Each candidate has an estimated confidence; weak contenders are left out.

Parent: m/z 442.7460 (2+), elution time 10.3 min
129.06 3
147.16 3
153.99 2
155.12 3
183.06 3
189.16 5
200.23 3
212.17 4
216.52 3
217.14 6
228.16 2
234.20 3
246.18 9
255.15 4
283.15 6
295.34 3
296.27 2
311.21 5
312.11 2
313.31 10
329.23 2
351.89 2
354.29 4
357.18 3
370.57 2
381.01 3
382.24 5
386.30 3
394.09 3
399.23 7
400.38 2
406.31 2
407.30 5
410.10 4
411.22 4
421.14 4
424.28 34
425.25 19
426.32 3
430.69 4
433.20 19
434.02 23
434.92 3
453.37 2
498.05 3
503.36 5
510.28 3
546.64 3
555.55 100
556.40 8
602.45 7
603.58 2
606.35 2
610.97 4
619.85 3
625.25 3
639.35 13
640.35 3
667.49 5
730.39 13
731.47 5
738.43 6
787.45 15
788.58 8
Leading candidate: PGGAVQEVK
Confidence: secure
Mods: none
Chemical formula: C38H65N11O13
Calculated mass: 883.4763 Da
Backbone bonds with an ion: 8 of 8
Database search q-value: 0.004
Precursor neutral mass: 883.477 Da
Peak labels: 147.16 is y1 | 155.12 is b2 | 212.17 is b3 | 228.16 is y2-H2O | 246.18 is y2 | 283.15 is b4 | 354.29 is a5 | 382.24 is b5 | 434.02 is parent-H2O^2 | 503.36 is y4 | 510.28 is b6 | 602.45 is y5 | 603.58 is y5+i | 639.35 is b7 | 640.35 is b7+i | 730.39 is y7 | 731.47 is y7+i | 738.43 is b8 | 787.45 is y8 | 788.58 is y8+i

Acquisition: Sample source (organism): Magallana gigas. Conditions of this sample: material: gill mitochondria. Proteins were subjected to digestion with trypsin. Precursor fragmentation: CID. Low-resolution MS/MS; allow 0.5 m/z on fragment masses.